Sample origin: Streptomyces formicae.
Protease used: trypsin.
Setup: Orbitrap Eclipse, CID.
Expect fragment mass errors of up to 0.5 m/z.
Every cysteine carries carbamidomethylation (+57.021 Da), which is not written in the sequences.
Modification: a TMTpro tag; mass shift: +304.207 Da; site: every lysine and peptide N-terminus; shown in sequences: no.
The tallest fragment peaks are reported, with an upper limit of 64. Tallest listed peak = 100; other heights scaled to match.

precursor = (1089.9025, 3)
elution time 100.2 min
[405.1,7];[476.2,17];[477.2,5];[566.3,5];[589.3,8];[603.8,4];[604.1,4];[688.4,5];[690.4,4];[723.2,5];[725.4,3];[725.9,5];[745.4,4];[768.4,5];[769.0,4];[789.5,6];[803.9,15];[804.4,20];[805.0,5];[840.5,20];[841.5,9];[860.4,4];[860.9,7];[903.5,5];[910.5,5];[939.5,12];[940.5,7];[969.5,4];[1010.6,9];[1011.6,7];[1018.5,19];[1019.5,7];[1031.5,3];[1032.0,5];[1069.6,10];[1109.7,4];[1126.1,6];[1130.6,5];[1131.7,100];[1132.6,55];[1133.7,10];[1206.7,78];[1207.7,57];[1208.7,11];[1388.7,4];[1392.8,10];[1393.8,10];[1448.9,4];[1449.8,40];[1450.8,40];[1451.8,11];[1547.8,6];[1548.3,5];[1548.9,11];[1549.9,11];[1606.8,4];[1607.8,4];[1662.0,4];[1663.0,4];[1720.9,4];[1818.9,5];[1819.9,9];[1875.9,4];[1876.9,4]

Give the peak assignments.
y8 840.5
y9 +V 939.5
y10 +A 1010.6
y11 +V 1109.7
y12 +P 1206.7
y12++ 603.8
y13 +W 1392.8
y14 +G 1449.8
y14++ 725.4
y15 +V 1548.9
y16 +L 1662.0
b4 690.4
b5 +V 789.5
b6 +N 903.5
b7 +D 1018.5
b8 +L 1131.7
b10 +PC 1388.7
b12 +FA 1606.8
b12++ 803.9
b14 +LV 1818.9
b15 +G 1875.9
b16++ +W 1031.5
y8 iso1 841.5
b7 iso1 1019.5
b8 iso1 1132.6
y12 iso1 1207.7
y13 iso1 1393.8
y14 iso1 1450.8
y15 iso1 1549.9
b12 iso1 1607.8
y16 iso1 1663.0
b15 iso1 1876.9

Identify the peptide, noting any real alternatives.
VGNDVNDLPCFALVGWPVAVGSAHDVVR (firm, 99%)

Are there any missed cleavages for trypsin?
None.

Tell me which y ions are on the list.
y8, y9, y10, y11, y12, y13, y14, y15 and y16.